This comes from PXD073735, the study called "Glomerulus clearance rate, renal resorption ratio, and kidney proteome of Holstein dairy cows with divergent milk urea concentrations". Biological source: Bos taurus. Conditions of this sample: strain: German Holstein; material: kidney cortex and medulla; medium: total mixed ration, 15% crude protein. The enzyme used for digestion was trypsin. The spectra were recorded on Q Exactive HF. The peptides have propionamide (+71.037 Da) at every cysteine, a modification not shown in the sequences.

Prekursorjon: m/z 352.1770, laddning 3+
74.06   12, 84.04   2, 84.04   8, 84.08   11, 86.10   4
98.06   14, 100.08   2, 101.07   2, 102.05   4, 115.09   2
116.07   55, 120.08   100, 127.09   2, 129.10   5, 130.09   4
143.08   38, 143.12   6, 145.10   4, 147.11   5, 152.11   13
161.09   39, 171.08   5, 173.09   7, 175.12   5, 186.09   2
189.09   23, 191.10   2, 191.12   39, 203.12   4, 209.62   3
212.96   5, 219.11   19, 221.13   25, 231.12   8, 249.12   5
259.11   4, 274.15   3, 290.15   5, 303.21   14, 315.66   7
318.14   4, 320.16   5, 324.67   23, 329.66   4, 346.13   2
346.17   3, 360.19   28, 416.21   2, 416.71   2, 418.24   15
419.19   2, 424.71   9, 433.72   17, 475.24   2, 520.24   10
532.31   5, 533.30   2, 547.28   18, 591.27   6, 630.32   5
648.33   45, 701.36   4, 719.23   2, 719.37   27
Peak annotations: y1+ 175.12; y2+ 303.21; y2++ 152.11; y3+ 418.24; y3++ 209.62; y4+ 547.28; y4++ 274.15; y5-H2O++ 329.66; p-H2O+++ 346.17; imm. E-H2O 84.04; imm. K-NH3 84.08; imm. E 102.05
Best match: KSYEEDKR [90%]
Share of listed intensity explained: 13%; Bond coverage: 4 of 7; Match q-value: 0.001; Measured neutral mass: 1053.509 Da; Order not fixed by the main ion series: K1-E4